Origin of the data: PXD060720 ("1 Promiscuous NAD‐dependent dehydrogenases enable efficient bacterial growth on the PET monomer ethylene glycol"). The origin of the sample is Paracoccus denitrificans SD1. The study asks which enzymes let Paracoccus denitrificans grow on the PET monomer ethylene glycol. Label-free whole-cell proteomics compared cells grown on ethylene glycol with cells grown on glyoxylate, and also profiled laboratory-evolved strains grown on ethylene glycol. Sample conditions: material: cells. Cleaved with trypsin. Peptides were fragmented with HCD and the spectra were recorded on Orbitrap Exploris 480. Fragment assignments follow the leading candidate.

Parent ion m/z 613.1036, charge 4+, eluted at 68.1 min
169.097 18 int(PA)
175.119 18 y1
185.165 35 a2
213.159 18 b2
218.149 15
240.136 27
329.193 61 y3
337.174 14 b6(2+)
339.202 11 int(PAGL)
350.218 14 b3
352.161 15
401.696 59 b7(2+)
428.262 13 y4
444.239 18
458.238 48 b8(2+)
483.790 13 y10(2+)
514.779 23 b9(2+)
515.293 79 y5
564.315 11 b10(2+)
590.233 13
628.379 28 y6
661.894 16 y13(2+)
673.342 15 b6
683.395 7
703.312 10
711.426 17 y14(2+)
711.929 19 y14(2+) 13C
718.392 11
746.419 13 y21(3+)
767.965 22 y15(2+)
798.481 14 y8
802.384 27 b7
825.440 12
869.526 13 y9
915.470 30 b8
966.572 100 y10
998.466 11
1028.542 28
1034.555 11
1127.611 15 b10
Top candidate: VIHADHEILVVEKPAGLLSVPGR
Confidence: near certain, 99%
Runners-up: none
Mods: none | Theoretical neutral mass: 2448.3853 Da | Mass error: +0.0 ppm | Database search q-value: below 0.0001 | Protein: Dual-specificity RNA pseudouridine synthase RluA (Pden_2804, A1B5U4) | Measured neutral mass: 2448.385 Da | Stretches of unproven order: V1-I2, A4-H6, V11-K13, G16-L17, P21-G22